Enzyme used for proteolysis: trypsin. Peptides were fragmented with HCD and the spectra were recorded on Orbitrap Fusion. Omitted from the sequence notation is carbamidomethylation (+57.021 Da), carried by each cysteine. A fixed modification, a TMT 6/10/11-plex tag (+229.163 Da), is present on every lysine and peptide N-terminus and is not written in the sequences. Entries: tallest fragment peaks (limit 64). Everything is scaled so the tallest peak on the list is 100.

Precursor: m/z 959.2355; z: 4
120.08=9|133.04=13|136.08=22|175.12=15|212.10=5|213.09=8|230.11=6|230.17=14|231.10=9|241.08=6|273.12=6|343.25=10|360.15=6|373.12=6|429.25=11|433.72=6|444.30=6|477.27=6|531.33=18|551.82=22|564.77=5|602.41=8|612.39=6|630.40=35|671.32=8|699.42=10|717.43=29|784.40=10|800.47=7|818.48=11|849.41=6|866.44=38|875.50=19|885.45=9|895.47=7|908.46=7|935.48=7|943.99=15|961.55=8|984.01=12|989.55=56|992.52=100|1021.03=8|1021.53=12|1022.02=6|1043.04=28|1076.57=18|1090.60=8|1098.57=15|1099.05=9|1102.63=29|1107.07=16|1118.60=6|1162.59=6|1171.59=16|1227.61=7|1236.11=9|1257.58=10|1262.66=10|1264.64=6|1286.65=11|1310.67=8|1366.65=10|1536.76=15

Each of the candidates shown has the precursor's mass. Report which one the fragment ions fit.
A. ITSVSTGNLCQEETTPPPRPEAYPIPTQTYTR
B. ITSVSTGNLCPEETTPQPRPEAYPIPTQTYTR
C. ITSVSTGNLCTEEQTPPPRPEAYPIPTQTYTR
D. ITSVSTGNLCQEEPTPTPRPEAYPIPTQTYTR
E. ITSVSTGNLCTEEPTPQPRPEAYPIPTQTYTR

Selected: C, ITSVSTGNLCTEEQTPPPRPEAYPIPTQTYTR.

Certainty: near certain
Matched peaks: C(cam) immonium (133.04), Y immonium (136.08), y1 (175.12), int(QT-H2O) (212.10), int(TE-H2O) (213.09), int(QT) (230.11), tag ion (230.17), int(TE) (231.10), int(TGN) (273.12), b1 (343.25), y7++ (433.72), b2 (444.30), b3 (531.33), a4 (602.41), b4-H2O (612.39), b4 (630.40), b5-H2O (699.42), b5 (717.43), b6-H2O (800.47), b6 (818.48), y7-NH3 (849.41), y7 (866.44), b7 (875.50), y15++ (895.47), y16-NH3++ (935.48), y16++ (943.99), a8 (961.55), y17-NH3++ (984.01), b8 (989.55), y17++ (992.52), y18++ (1043.04), y9 (1076.57), y19-NH3++ (1098.57), b9 (1102.63), y19++ (1107.07), y20-H2O++ (1162.59), y20++ (1171.59), y21-NH3++ (1227.61), y21++ (1236.11), b10 (1262.66), y22++ (1286.65), y11 (1310.67), y23++ (1366.65), y13 (1536.76)